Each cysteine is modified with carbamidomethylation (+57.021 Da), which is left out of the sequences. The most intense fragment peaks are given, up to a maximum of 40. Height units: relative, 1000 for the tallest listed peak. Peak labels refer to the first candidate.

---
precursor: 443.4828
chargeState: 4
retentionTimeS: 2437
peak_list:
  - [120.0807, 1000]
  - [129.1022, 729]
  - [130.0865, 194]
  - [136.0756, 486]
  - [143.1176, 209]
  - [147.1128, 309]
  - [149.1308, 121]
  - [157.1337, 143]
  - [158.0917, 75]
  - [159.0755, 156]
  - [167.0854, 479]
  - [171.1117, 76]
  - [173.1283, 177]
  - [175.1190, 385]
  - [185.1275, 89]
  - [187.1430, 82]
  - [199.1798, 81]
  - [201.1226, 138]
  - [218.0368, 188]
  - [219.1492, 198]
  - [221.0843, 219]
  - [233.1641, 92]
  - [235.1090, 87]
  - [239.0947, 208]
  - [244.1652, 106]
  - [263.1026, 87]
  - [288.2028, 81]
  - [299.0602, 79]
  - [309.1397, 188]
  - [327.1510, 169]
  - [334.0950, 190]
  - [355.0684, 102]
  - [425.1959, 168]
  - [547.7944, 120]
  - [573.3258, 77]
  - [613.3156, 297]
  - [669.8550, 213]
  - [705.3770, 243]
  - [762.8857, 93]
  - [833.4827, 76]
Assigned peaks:
m/z 120.0807: Imm-F
m/z 129.1022: y1-H2O+
m/z 130.0865: y1-NH3+
m/z 147.1128: y1+
m/z 201.1226: y2-NH3+
m/z 219.1492: a2+
m/z 547.7944: y9++
m/z 613.3156: y10++
m/z 669.8550: y11++
m/z 705.3770: y6+
m/z 762.8857: y13++
Putative peptide: VFDAIMNFKKEETAK, probability 99%
Elemental formula: C80H127N19O24S
Monoisotopic mass: 1769.9022 Da
Error: -0.1 ppm
Matched intensity: 43%
Backbone bonds with an ion: 6 of 14
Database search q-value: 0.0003
From protein: Elongation factor 2 (EEF2, P13639)
Protein's organism: Homo sapiens

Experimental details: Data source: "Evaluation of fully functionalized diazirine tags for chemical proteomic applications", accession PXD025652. Derived from Homo sapiens. The protease here was trypsin. The peptide ions were fragmented by HCD; the mass spectrometer was Orbitrap Fusion Lumos.